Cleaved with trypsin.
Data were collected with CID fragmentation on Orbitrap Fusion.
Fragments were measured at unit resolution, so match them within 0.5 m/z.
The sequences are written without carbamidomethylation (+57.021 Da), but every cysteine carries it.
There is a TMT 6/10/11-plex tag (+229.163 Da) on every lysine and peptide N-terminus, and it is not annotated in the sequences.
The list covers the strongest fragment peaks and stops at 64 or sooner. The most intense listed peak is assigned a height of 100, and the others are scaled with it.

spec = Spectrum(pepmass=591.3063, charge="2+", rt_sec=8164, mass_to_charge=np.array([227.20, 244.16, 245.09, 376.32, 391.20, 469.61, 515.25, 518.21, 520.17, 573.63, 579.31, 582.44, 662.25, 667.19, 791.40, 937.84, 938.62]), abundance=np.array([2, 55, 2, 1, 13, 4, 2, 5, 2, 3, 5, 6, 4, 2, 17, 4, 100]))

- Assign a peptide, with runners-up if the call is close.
  #1 DAVFEFPQ (prob. 0.99)

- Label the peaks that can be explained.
  244.16 = y2 | 391.20 = y3 | 520.17 = y4 | 667.19 = y5 | 515.25 = b3 | 662.25 = b4 | 791.40 = b5 | 938.62 = b6 | 227.20 = y2-NH3 | 582.44 = precursor-H2O^2

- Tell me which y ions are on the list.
  y2, y3, y4 and y5.

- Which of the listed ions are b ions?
  b3, b4, b5 and b6.

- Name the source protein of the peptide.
  40S ribosomal protein S7 (PAPYR_4824, A0ABQ8UJ93), residues 182 to 189.

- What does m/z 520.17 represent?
  The ion y4 gives the peak at m/z 520.17; it corresponds to the last 4 residues (EFPQ), charge 1+.